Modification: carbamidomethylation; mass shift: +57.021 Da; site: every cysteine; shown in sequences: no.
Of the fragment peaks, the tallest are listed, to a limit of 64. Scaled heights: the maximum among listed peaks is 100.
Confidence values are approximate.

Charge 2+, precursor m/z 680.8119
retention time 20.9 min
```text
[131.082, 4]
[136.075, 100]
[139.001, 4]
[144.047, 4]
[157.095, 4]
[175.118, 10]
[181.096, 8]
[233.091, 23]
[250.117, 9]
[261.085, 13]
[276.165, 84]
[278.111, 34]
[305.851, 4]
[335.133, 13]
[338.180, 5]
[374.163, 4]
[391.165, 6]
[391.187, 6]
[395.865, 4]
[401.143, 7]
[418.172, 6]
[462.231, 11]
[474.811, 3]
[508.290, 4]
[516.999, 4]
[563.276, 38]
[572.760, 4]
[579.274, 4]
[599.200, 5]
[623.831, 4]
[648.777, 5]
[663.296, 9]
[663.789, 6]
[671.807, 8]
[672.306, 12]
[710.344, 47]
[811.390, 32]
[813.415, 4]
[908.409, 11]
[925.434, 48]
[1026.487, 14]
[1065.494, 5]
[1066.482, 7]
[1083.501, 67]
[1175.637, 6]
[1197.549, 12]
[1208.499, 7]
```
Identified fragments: 175.118 = y1; 276.165 = y2; 462.231 = y4; 563.276 = y5; 710.344 = y6; 811.390 = y7; 925.434 = y8; 1026.487 = y9; 1083.501 = y10; 1197.549 = y11; 278.111 = b2; 335.133 = b3; 374.163 = y3-NH3; 908.409 = y8-NH3; 1065.494 = y10-H2O; 1066.482 = y10-NH3; 261.085 = b2-NH3; 418.172 = b4-H2O; 250.117 = a2; 671.807 = precursor-H2O(2+); 136.075 = imm. Y; 672.306 = precursor-H2O(2+)+i
Proposed sequence: YNGTNTFTADTR [confident, 99%]
PTMs: none | Molecular formula: C57H85N17O22 | Precursor mass error: +2.7 ppm | Intensity explained: 80% | Bonds covered: 10 of 11 | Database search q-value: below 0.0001 | Taxon: Caenorhabditis elegans | Observed mass: 1359.609 Da

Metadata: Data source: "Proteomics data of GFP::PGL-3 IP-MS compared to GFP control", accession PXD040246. organism=Caenorhabditis elegans. Recorded for this sample: material: embryos; treatment: heat stress (26 °C); extract: GFP-Trap immunoprecipitation. Peptides were generated by digestion with trypsin. Instrument used: Orbitrap Exploris 480. Fragmentation used: HCD.